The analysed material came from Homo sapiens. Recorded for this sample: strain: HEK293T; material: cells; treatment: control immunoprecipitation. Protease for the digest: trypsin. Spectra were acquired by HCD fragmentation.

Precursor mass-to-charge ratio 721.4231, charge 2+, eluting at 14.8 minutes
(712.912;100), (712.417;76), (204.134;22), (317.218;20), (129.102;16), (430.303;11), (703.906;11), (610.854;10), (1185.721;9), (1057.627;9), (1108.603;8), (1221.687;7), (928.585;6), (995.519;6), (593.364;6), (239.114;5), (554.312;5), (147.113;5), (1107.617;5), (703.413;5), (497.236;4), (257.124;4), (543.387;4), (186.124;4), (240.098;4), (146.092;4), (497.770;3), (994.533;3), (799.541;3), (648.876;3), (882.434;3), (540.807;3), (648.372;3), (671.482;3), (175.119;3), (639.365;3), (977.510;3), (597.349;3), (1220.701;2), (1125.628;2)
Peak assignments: 147.113 [y1 +K]; 204.134 [y2 +G]; 317.218 [y3 +L]; 430.303 [y4 +I]; 543.387 [y5 +I]; 671.482 [y6 +K]; 799.541 [y7 +Q]; 928.585 [y8 +E]; 1057.627 [y9 +E]; 1185.721 [y10 +K]; 593.364 [y10(2+)]; 257.124 [b2 +QQ]; 1125.628 [b9]; 648.372 [b11(2+) +LG]; 129.102 [y1-H2O]; 186.124 [y2-H2O]; 648.876 [y11-NH3(2+)]; 239.114 [b2-H2O]; 240.098 [b2-NH3]; 497.236 [b4-NH3]; 882.434 [b7-NH3]; 994.533 [b8-H2O]; 995.519 [b8-NH3]; 497.770 [b8-H2O(2+)]; 1107.617 [b9-H2O]; 1108.603 [b9-NH3]; 554.312 [b9-H2O(2+)]; 1220.701 [b10-H2O]; 1221.687 [b10-NH3]; 610.854 [b10-H2O(2+)]; 639.365 [b11-H2O(2+)]; 712.417 [precursor-H2O(2+)]; 712.912 [precursor-NH3(2+)]
Candidates, best first:
- QQKEEQKIILGK [99%]
Mods: none; Elemental formula: C63H112N18O20; Calculated mass: 1440.8300 Da; Precursor mass error: +1.1 ppm; Backbone bonds with an ion: 10 of 11; Source protein: Arginine and glutamate-rich protein 1 (ARGLU1, Q9NWB6); Taxon: Homo sapiens